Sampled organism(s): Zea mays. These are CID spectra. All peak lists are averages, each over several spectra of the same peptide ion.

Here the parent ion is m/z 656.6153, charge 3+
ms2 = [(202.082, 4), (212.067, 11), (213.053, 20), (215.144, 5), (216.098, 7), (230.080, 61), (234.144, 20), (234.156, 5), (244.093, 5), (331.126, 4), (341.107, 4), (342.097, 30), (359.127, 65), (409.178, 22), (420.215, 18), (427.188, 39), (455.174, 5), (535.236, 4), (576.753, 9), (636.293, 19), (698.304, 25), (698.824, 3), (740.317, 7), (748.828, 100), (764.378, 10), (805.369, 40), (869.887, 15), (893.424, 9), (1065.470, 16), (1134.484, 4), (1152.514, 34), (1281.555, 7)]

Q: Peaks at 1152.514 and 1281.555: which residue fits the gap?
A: The spacing of 129.041 matches glutamate (E), whose residue mass is 129.043.

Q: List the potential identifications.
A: DNEITNESGDEKTDGESK (near certain)

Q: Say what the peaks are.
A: 202.082 a2, 212.067 b2-H2O, 213.053 b2-NH3, 215.144 internal IT, 216.098 internal TN, 230.080 b2, 234.144 y2, 244.093 internal NE, 331.126 a3, 341.107 b3-H2O, 342.097 b3-NH3, 359.127 b3, 420.215 y4, 455.174 b4-NH3, 535.236 y5, 576.753 y11++, 636.293 y6, 698.304 y13++, 740.317 y14-NH3++, 748.828 y14++, 764.378 y7, 805.369 y15++, 869.887 y16++, 893.424 y8, 1065.470 y10, 1134.484 y11-H2O, 1152.514 y11, 1281.555 y12

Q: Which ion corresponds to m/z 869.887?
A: Peak at m/z 869.887, assigned y16++: the last 16 residues (EITNESGDEKTDGESK), charge 2+.

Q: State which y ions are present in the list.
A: y2, y4, y5, y6, y7, y8, y10, y11, y12, y13, y14, y15 and y16.

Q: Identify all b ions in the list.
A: b2 and b3.